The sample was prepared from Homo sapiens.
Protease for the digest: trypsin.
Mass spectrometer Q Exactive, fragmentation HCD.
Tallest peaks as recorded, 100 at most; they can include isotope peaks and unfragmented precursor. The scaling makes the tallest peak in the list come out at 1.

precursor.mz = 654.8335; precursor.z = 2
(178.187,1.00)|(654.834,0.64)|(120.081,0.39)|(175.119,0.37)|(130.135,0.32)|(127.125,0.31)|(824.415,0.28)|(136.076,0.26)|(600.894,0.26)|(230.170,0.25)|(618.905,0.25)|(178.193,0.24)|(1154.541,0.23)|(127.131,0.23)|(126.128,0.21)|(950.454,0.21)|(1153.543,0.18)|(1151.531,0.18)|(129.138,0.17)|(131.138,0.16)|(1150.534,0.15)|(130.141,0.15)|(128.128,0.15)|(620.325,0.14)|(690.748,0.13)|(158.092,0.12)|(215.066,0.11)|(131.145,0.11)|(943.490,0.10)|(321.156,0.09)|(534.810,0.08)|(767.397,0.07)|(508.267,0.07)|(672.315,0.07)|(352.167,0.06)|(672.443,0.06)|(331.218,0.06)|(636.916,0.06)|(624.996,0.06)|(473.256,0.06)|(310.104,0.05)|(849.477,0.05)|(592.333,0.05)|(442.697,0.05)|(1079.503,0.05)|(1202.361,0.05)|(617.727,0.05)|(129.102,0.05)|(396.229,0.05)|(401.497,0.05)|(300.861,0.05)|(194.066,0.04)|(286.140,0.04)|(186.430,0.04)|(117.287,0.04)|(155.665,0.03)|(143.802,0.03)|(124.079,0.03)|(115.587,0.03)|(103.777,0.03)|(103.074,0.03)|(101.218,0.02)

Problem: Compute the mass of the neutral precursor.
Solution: The neutral mass is 1307.652 Da, from (m/z − 1.00728) × 2.

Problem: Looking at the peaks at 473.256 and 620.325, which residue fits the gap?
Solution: With a residue mass of 147.068, phenylalanine (F) matches the gap of 147.069.

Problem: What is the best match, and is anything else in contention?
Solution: [TMT6plex]-EGGFFGFYR (99%)

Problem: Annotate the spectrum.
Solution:
mz,ion
654.834,p++
120.081,imm(F)
175.119,y1
130.135,reporter
127.125,reporter
824.415,b6
136.076,imm(Y)
230.170,tag ion
127.131,reporter
126.128,reporter
950.454,y8
129.138,reporter
131.138,reporter
130.141,reporter
128.128,reporter
620.325,b4
158.092,y1-NH3
131.145,reporter
321.156,y2-NH3
767.397,b5
672.315,y5-NH3
352.167,int. GFF
331.218,a1
473.256,b3
592.333,a4

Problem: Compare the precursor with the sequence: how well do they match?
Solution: That is an error of +1.7 ppm, since the calculated m/z is 654.8324.

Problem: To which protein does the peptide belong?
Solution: Solute carrier family 25 member 16 (SLC25A16, P16260), residues 182 to 190.

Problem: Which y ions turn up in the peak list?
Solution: y1 and y8.

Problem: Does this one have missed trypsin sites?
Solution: None.